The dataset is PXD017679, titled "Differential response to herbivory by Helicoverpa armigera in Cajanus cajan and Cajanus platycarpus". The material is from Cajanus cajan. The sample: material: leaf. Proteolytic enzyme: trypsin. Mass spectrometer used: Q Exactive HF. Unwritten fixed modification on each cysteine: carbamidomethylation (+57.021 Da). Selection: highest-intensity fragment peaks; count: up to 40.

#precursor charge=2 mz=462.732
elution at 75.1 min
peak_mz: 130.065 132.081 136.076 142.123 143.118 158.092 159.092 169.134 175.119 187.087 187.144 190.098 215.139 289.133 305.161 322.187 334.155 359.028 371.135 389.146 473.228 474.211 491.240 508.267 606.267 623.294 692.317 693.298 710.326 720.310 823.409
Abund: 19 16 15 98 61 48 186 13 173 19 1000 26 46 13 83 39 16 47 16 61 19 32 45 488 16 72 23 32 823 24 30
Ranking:
#1 TISDWFR (very high)
Modifications: none; Chemical formula: C43H61N11O12; Monoisotopic mass: 923.4501 Da; Source protein: Uncharacterized protein (KK1_035679, A0A151RK16); Residues: 346-352; Neutral mass: 923.449 Da; Residues the ladder does not order: none
Fragment ions: 187.14: a2+ | 710.33: y5+ | 508.27: y3+ | 159.09: imm W | 175.12: y1+ | 305.16: y2-NH3+ | 623.29: y4+ | 389.15: internal SDW | 158.09: y1-NH3+ | 215.14: b2+ | 491.24: y3-NH3+ | 322.19: y2+ | 693.30: y5-NH3+ | 823.41: y6+ | 692.32: y5-H2O+ | 371.14: internal SDW-H2O | 334.16: internal WF | 606.27: y4-NH3+